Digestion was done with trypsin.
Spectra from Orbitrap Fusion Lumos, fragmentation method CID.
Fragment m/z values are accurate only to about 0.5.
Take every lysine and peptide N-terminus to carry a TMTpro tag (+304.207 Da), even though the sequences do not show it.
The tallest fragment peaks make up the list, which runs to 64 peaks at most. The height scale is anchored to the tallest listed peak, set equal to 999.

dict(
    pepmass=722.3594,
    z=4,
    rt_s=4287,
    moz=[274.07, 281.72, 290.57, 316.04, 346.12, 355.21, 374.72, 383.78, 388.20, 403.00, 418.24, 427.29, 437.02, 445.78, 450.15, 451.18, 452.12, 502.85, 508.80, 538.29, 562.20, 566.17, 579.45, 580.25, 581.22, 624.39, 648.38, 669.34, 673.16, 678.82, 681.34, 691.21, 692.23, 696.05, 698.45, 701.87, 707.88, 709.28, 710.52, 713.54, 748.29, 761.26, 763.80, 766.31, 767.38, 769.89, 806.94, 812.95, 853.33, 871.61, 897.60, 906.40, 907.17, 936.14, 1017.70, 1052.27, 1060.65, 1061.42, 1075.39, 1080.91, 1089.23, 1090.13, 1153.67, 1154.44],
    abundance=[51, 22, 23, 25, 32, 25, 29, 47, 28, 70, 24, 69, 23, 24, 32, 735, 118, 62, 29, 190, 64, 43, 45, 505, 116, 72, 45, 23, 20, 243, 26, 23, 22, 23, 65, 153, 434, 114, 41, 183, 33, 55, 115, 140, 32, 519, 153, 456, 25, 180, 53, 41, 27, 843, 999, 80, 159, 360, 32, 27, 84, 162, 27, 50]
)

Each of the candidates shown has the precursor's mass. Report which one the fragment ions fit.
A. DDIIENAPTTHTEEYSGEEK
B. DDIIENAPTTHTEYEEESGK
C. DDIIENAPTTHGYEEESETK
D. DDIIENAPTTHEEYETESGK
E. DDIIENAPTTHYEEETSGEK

A; DDIIENAPTTHTEEYSGEEK.

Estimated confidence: 99%
Peak annotations: y1 451.18; y1 iso1 452.12; b7²⁺ 538.29; y2-H2O 562.20; y2 580.25; y2 iso1 581.22; b3 648.38; b10-H2O²⁺ 678.82; y3-H2O 691.21; y3 709.28; b4 761.26; y4 766.31; y4 iso1 767.38; b12²⁺ 806.94; y5 853.33; b13²⁺ 871.61; y13²⁺ 906.40; b14²⁺ 936.14; b15²⁺ 1017.70; b16-H2O²⁺ or b16-NH3²⁺ 1052.27; b16²⁺ 1061.42; b7 1075.39; b17²⁺ 1089.23